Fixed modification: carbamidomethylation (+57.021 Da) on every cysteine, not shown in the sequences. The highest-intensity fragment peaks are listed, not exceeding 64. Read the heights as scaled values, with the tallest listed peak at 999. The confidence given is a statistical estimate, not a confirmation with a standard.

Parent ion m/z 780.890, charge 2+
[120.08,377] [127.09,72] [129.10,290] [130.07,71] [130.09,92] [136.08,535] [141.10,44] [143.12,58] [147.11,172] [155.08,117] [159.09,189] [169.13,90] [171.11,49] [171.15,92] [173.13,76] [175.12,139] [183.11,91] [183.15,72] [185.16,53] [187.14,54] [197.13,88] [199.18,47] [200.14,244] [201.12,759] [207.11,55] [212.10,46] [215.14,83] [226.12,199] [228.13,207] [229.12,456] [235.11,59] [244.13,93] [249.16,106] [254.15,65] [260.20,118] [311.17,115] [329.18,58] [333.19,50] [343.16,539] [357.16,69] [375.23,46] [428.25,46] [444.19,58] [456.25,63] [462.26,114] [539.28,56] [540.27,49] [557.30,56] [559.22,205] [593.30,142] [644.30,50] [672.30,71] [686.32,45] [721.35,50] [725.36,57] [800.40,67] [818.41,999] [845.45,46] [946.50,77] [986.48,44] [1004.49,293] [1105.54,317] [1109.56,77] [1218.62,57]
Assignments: {"y1 +K": 147.11, "y2 +L": 260.20, "y3 +D": 375.23, "y4 +S": 462.26, "y5 +M": 593.30, "y6 +Q": 721.35, "y7 +P": 818.41, "y8 +W": 1004.49, "y9 +T": 1105.54, "y10 +I": 1218.62, "b2 +DL": 229.12, "b3 +N": 343.16, "b4 +I": 456.25, "b5 +T": 557.30, "y1-H2O": 129.10, "y1-NH3": 130.09, "y7-H2O": 800.40, "y8-H2O": 986.48, "b5-H2O": 539.28, "b6-H2O": 725.36, "a2": 201.12, "a4": 428.25, "internal IT-CO": 187.14, "internal IT-H2O": 197.13, "internal LN-CO": 200.14, "internal IT": 215.14, "internal PQ": 226.12, "internal LN": 228.13, "internal NIT-H2O": 311.17, "internal NIT": 329.18, "internal PQM": 357.16, "internal PQMS": 444.19, "internal PQMSD": 559.22, "internal PQMSDL": 672.30, "Imm-W": 159.09}
Putative peptide: DLNITWPQMSDLK
Confidence in the match: confident
Modifications: none | Formula: C69H109N17O22S

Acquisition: The digestion used trypsin. MS instrument: Q Exactive HF | fragmentation: HCD.